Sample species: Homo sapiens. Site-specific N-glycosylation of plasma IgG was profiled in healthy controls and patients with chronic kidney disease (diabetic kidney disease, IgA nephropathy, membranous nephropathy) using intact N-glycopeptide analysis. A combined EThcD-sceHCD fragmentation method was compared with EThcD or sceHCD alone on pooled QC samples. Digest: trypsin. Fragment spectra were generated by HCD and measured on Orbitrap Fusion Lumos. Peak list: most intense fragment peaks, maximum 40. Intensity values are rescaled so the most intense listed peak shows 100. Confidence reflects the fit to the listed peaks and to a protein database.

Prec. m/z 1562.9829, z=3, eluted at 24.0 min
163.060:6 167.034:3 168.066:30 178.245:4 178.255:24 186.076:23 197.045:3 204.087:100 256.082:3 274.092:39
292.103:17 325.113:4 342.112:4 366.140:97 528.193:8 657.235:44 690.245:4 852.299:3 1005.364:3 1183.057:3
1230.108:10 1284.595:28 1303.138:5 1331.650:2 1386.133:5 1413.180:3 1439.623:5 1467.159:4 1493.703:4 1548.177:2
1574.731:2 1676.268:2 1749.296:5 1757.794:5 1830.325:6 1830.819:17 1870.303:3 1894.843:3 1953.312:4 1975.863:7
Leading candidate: no peptide assigned
Measured neutral mass: 4685.927 Da